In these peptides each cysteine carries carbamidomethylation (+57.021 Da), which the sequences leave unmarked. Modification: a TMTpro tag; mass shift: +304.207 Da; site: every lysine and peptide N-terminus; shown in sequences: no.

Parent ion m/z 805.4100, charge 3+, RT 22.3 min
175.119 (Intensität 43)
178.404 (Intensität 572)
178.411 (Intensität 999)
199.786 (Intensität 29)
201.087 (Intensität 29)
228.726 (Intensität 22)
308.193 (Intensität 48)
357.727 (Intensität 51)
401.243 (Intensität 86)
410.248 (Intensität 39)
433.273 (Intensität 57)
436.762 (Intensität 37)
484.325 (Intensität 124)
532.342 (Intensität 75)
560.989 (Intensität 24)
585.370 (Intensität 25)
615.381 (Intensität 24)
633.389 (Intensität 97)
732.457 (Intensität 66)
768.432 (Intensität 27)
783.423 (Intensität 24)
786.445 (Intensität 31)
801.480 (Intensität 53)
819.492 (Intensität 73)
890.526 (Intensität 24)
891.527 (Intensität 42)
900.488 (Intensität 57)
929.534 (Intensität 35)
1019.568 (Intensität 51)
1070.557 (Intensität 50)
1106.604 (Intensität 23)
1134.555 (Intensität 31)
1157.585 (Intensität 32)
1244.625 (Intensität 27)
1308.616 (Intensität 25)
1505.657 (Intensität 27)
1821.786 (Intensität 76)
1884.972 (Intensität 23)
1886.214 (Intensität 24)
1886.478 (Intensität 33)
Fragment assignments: 175.119 [y1]; 484.325 [y4]; 585.370 [y5]; 786.445 [y7]; 900.488 [y8]; 1134.555 [y10]; 1308.616 [y12]; 433.273 [b1]; 532.342 [b2]; 633.389 [b3]; 732.457 [b4]; 819.492 [b5]; 890.526 [b6]; 1019.568 [b7]; 1106.604 [b8]; 768.432 [y7-H2O]; 1070.557 [y10-CH4SO]; 1157.585 [y11-CH4SO]; 1244.625 [y12-CH4SO]; 615.381 [b3-H2O]; 801.480 [b5-H2O]
Candidate sequences:
* QVTVSAESSSSM(ox)NSNTPLVR	confident
Modified residues: oxidation on M12
Elemental formula: C92[13C]7H169N27[15N]2O38S
Monoisotopic mass: 2413.2080 Da
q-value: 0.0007
Neutral mass: 2413.208 Da

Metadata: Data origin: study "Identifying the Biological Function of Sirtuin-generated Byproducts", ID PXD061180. Sample from Homo sapiens. Experimental condition: strain: HCT116; material: cell lysate; extract: soluble fraction after 48-58 °C heat gradient; multiplexed treatments: water control, O-acetyl-ADP-ribose, ADP-ribose, nicotinamide, NAD, AMP (1 mM each). Enzyme: trypsin. Measured on Orbitrap Fusion Lumos (HCD).